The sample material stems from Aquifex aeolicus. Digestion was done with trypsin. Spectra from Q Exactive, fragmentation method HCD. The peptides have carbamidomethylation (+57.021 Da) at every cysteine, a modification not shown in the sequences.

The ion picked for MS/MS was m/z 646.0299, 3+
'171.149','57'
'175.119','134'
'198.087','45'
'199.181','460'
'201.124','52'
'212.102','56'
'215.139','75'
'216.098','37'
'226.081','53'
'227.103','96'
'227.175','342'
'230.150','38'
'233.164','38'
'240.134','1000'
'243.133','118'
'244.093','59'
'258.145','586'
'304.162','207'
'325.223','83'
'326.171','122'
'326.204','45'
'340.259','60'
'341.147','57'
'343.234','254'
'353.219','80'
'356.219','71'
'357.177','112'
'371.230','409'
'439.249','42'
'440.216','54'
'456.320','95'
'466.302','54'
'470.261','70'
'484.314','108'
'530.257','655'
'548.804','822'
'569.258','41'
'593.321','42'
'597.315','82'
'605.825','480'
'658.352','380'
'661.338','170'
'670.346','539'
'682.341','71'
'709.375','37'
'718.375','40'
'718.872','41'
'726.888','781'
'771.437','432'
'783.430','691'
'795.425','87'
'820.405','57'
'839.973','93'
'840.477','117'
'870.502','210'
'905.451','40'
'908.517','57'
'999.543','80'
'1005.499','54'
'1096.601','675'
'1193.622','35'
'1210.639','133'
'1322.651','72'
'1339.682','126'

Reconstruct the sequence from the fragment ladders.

The precursor has m/z 646.0299 and charge 3+, which gives a neutral mass of 1935.068 Da.

The y series is read from the C-terminus and starts from water plus a proton (19.018):
y1 175.119: +156.101 = R
y2 304.162: +129.043 = E
y4 530.257: +226.095 = a gap, perhaps E + P
y5 658.352: +128.095 = K
y6 771.437: +113.085 = L/I
y7 870.502: +99.065 = V
y8 999.543: +129.041 = E
y9 1096.601: +97.058 = P
y10 1210.639: +114.038 = N
y11 1339.682: +129.043 = E
Mass difference, last y ion to MH+: 596.39 = a stretch that the mass alone does not identify

Beginning at a proton (1.007), read the b ions from the N-terminus:
b(n) 258.145: +257.138 = a gap, perhaps E + K, or R + T
b(n) 371.230: +113.085 = L/I
b(n) 484.314: +113.084 = L/I
b(n) 840.477: +356.163 = a stretch that the mass alone does not identify

Joining the ladders at b 484.314 and y 1339.682: 113.09 = L/I

Reading, N- to C-terminus: [257.138 Da]LLLENPEVLK[226.095 Da]ER (unresolved stretches are given as masses). Each L may be isoleucine.

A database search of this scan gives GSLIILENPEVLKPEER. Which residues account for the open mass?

257.138 Da is GSL, whose residues add up to 257.138.
226.095 Da is PE, whose residues add up to 226.095.
Calculated mass 1935.068 Da; observed 1935.068 Da.

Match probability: 99%
Interpreted peaks:
175.119  y1+
199.181  LI-CO internal
201.124  SL internal
212.102  NP internal
215.139  LE-CO internal
216.098  EN-CO internal
226.081  EN-H2O internal
227.103  PE internal
227.175  LI internal
230.150  a3+
240.134  b3-H2O+
243.133  LE internal
244.093  EN internal
258.145  b3+
304.162  y2+
326.171  PEV internal
340.259  LII internal
341.147  ENP internal
343.234  a4+
353.219  b4-H2O+
356.219  ILE internal
357.177  LEN internal
371.230  b4+
440.216  NPEV internal
456.320  a5+
466.302  b5-H2O+
470.261  ILEN internal
484.314  b5+
530.257  y4+
548.804  y9++
597.315  y10-NH3++
605.825  y10++
658.352  y5+
661.338  y11-H2O++
670.346  y11++
718.375  y12-NH3++
718.872  y12-NH3++ M+1
726.888  y12++
771.437  y6+
783.430  y13++
839.973  y14++
840.477  b8+
870.502  y7+
999.543  y8+
1096.601  y9+
1193.622  y10-NH3+
1210.639  y10+
1322.651  y11-NH3+
1339.682  y11+